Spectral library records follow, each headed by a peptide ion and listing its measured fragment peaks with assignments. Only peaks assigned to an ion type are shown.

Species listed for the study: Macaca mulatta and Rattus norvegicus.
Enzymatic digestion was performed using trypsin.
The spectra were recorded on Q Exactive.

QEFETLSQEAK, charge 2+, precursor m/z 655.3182
101.072	16	a1+
102.055	21	imm(E)
120.081	86	imm(F)
129.103	100	y1-H2O+
130.086	16	y1-NH3+
147.113	29	y1+
218.150	28	y2+
230.114	21	a2+
240.098	29	b2-H2O+
241.082	12	b2-NH3+
258.109	23	b2+
329.182	9	y3-H2O+
347.194	11	y3+
360.156	15	internal-FET-H2O
378.168	9	internal-FET
387.164	8	b3-H2O+
388.149	11	b3-NH3+
475.255	15	y4+
562.283	47	y5+
646.313	32	precursor-H2O++
675.369	29	y6+
776.417	53	y7+
887.442	11	y8-H2O+
905.454	21	y8+
1052.525	33	y9+
1074.485	10	b9-H2O+
How sure: confident, 99%

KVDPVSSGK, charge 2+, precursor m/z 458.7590
70.066	15	imm(P)
72.081	10	imm(V)
84.081	94	imm(K-NH3)
88.040	3	imm(D)
101.108	10	a1+
129.102	100	y1-H2O+
130.086	19	y1-NH3+
147.113	29	y1+
186.123	3	y2-H2O+
204.134	6	y2+
211.144	3	b2-NH3+
228.170	6	b2+
291.166	6	y3+
312.154	3	internal-VDP
326.172	3	b3-NH3+
343.197	8	b3+
378.197	11	y4+
450.244	7	precursor-NH3++
574.318	31	y6+
689.345	17	y7+
788.415	10	y8+
How sure: confident, 99%

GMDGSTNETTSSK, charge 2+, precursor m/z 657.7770
104.053	10	imm(M)
129.103	92	y1-H2O+
130.087	16	y1-NH3+
147.113	37	y1+
161.074	100	a2+
189.069	45	b2+
234.146	11	y2+
304.097	13	b3+
321.176	24	y3+
422.225	27	y4+
523.271	34	y5+
652.314	9	y6+
766.356	33	y7+
867.400	51	y8+
954.429	36	y9+
1011.453	46	y10+
1126.492	83	y11+
How sure: confident, 99%